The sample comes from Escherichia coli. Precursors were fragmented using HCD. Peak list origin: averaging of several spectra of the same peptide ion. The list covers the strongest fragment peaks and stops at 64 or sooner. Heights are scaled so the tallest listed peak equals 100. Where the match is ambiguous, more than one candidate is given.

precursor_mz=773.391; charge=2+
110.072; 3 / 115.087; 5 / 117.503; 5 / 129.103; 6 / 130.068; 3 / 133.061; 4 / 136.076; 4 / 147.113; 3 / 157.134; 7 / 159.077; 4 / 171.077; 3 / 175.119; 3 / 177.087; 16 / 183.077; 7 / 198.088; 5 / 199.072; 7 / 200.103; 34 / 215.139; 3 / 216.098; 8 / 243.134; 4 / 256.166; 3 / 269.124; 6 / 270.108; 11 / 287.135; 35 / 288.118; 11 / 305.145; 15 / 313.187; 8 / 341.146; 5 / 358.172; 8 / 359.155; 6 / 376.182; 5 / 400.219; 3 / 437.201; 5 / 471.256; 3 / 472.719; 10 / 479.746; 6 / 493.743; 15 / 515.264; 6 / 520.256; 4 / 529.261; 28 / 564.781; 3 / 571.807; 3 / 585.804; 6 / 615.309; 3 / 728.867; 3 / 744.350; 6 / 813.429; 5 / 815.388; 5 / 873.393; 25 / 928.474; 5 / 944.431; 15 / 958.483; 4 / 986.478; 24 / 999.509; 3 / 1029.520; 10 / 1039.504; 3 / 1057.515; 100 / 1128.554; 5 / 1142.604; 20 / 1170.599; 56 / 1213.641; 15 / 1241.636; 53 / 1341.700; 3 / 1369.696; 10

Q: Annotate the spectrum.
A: y2-H2O at 159.08, y2 at 177.09, int(QS-H2O) at 198.09, int(AQ) at 200.10, a2 at 215.14, int(QS) at 216.10, b2 at 243.13, int(ALA) at 256.17, y3-H2O at 287.14, y3-NH3 at 288.12, y3 at 305.15, int(LAQ) at 313.19, y4-H2O at 358.17, y4-NH3 at 359.16, y4 at 376.18, int(LAQS) at 400.22, b7^2+ at 437.20, y5-H2O at 471.26, b8^2+ at 493.74, b9-H2O^2+ at 520.26, b9^2+ at 529.26, b10^2+ at 585.80, b5 at 615.31, b13^2+ at 728.87, b6 at 744.35, b7 at 873.39, a8 at 958.48, b8 at 986.48, a9 at 1029.52, b9-H2O at 1039.50, b9 at 1057.52, a10 at 1142.60, b10 at 1170.60, a11 at 1213.64, b11 at 1241.64, a12 at 1341.70, b12 at 1369.70

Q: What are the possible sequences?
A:
1. IETRDEELALAQSA, probability 99%

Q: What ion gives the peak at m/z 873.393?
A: Ion b7 is the peak at m/z 873.393: the first 7 residues (IETRDEE), charge 1+.

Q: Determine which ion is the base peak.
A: Peak at m/z 1057.515, assigned b9: the first 9 residues (IETRDEELA), charge 1+.